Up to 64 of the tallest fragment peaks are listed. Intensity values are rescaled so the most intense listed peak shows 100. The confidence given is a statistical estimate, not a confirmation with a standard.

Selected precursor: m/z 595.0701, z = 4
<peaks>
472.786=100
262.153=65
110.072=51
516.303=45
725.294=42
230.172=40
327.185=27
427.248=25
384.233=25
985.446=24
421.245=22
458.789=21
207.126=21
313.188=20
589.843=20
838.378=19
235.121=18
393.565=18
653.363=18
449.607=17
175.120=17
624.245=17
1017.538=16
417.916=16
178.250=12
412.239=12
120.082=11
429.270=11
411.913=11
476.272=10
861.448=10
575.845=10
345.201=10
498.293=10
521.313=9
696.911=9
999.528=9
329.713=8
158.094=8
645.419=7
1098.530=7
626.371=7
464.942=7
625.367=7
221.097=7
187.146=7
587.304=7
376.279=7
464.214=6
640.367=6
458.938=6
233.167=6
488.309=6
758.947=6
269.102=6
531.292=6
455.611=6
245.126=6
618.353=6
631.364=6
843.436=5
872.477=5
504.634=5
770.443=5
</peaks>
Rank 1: [TMT6plex]-DNQK[TMT6plex]PHTLFITC[Carbamidomethyl]SDSR (very strong)
Modifications: a TMT 6/10/11-plex tag on the N-terminus, a TMT 6/10/11-plex tag on K4 and carbamidomethylation on C12; Molecular formula: C96[13C]8H167N27[15N]2O32S; Calculated monoisotopic mass: 2376.2262 Da; Error: +10.6 ppm; Bond coverage: 13 of 15; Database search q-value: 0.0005; Taxon: Desulfitobacterium hafniense; Measured neutral mass: 2376.251 Da
Assignments:
ion	m/z
immonium H	110.07
immonium F	120.08
y1-NH3	158.09
y1	175.12
int. PH-CO	207.13
cleaved tag	230.17
int. PH	235.12
y2-NH3	245.13
y2	262.15
b1	345.20
b6 3+	393.57
b7 3+	427.25
y4	464.21
b8 3+	464.94
b4 2+	472.79
b5 2+	521.31
b3	587.30
b6 2+	589.84
y5	624.25
b7-H2O 2+	631.36
b7 2+	640.37
b8 2+	696.91
y6	725.29
b9 2+	770.44
y7	838.38
y8	985.45
y9	1098.53

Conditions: Sample source (organism): Desulfitobacterium hafniense DCB-2. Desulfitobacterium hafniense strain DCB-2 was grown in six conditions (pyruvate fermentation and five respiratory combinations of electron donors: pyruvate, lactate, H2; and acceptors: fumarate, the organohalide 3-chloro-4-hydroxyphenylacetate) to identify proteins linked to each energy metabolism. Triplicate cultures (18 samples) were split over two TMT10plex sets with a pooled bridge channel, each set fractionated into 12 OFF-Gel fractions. Digestion of the proteins employed trypsin. The mass spectrometer used was Orbitrap Fusion Lumos, with HCD as the fragmentation method.